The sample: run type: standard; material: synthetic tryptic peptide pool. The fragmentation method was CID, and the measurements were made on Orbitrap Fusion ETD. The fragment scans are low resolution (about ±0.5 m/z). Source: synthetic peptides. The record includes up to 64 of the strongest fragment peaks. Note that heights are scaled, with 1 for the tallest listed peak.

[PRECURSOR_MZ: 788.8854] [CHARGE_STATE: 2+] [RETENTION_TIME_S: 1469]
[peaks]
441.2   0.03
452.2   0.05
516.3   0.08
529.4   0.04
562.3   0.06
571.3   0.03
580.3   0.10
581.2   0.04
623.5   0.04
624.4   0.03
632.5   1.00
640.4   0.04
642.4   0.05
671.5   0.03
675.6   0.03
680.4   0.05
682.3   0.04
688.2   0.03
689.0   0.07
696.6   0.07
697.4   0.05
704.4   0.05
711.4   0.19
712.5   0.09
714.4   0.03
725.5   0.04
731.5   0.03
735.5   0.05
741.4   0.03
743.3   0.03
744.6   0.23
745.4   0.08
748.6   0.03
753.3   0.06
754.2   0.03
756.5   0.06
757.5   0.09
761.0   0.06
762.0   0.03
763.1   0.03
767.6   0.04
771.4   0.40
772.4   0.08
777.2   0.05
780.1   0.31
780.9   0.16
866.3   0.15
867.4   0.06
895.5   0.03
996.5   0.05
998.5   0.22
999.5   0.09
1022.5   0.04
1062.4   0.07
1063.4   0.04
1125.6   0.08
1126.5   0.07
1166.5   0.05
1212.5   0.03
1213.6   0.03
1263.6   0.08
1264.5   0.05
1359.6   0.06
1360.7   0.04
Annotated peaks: 452.2 = y4, 682.3 = y6, 866.3 = y8, 1022.5 = y9, 711.4 = b6, 895.5 = b8, 996.5 = b9, 1125.6 = b10, 1212.5 = b11, 1359.6 = b12, 744.6 = b13 2+ or y13-H2O 2+, 780.1 = p-H2O 2+, 712.5 = b6 isotope, 867.4 = y8 isotope, 1126.5 = b10 isotope, 1213.6 = b11 isotope, 1360.7 = b12 isotope
First choice: ALLQERPSTESM[Oxidation]QA
Probability correct: 0.99
Chemical formula: C64H109N19O25S; Theoretical neutral mass: 1575.7563 Da; Backbone bonds with an ion: 7 of 13; Measured neutral mass: 1575.756 Da